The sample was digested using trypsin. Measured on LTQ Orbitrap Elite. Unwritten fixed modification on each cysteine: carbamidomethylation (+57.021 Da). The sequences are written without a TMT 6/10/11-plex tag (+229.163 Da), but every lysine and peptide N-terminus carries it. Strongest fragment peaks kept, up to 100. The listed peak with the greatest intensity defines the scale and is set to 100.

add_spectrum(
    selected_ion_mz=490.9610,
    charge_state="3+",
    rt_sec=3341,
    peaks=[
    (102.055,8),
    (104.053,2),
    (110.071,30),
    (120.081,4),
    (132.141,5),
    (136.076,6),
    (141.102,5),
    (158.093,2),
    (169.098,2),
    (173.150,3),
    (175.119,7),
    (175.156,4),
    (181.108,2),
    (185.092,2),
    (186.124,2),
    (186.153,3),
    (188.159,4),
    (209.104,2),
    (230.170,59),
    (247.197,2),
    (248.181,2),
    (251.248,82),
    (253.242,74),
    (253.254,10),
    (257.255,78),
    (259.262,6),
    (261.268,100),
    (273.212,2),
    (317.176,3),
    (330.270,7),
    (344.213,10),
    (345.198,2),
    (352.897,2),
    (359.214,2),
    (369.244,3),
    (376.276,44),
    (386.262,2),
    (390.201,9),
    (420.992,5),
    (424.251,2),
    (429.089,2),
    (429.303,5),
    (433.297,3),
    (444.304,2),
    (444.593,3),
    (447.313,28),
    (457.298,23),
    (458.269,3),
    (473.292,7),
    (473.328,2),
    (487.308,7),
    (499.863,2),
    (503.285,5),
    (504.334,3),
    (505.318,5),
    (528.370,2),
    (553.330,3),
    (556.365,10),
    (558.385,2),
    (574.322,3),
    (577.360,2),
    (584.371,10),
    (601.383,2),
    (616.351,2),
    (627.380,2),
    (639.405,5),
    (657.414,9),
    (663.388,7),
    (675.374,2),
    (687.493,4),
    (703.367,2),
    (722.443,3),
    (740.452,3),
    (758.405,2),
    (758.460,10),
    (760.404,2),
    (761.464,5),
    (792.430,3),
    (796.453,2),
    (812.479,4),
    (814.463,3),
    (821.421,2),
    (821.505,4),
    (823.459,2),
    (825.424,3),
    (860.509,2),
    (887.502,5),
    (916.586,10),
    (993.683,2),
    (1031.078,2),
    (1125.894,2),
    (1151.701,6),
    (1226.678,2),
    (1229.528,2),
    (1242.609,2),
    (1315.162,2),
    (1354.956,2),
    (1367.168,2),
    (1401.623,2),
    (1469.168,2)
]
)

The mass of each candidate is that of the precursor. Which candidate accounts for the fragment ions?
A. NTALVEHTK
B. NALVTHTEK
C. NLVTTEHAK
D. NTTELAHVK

Choice C (NLVTTEHAK).

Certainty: 0.99
Explained peaks: 376.28 [y1+], 447.31 [y2+], 584.37 [y3+], 814.46 [y5+], 344.21 [b1+], 457.30 [b2+], 556.37 [b3+], 657.41 [b4+], 758.46 [b5+], 887.50 [b6+], 796.45 [y5-H2O+], 639.41 [b4-H2O+], 740.45 [b5-H2O+], 429.30 [a2+], 528.37 [a3+], 102.06 [imm E], 110.07 [imm H], 230.17 [whole tag]